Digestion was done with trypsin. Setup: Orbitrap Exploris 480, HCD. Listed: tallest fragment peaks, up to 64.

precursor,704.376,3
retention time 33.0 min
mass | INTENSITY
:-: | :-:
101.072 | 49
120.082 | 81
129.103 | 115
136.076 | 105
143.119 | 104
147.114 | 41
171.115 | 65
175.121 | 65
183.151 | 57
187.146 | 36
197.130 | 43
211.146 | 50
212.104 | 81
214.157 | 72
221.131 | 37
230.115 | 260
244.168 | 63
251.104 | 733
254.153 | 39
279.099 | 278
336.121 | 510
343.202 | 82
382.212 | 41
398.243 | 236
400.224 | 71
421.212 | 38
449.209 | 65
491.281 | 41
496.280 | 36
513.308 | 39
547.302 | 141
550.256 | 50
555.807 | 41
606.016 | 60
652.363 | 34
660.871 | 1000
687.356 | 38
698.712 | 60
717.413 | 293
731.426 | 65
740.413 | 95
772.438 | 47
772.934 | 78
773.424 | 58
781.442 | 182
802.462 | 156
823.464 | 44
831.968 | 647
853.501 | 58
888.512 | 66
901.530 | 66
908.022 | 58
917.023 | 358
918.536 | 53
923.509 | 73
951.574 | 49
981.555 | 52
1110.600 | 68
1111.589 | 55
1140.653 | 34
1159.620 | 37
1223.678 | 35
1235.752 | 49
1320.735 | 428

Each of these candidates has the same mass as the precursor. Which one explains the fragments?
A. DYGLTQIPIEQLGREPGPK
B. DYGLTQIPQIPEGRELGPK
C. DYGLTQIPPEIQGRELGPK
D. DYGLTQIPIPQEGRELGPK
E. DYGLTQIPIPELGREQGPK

(A)
How many b and y ions match? 21 for A, 14 for B, 14 for C, 16 for D and 16 for E.

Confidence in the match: 99%
What each peak is: y1 (147.114), y2 (244.168), y4 (398.243), y7 (740.413), y8 (853.501), y9 (981.555), y9++ (491.281), y10 (1110.600), y10++ (555.807), y11 (1223.678), y12 (1320.735), y12++ (660.871), y13++ (717.413), y14++ (781.442), y15++ (831.968), y16++ (888.512), y17++ (917.023), b2 (279.099), b3 (336.121), b4 (449.209), b5 (550.256), y1-H2O (129.103), y12-NH3++ (652.363), y14-H2O++ (772.438), y14-NH3++ (772.934), y15-NH3++ (823.464), y17-H2O++ (908.022), a2 (251.104), a4 (421.212), precursor-NH3+++ (698.712), internal GL-CO (143.119), internal GL (171.115), internal IP-CO (183.151), internal IP (211.146), internal TQ-H2O (212.104), internal TQ (230.115), internal LTQ (343.202), internal GLTQ (400.224), imm(Q) (101.072), imm(Y) (136.076)
Looks chimeric with: FTEEVAALPGFAR, charge 2, m/z 704.37; its peaks: y1 (175.121), y5 (547.302), y7 (731.426), y8 (802.462), y9 (901.530), y11 (1159.620)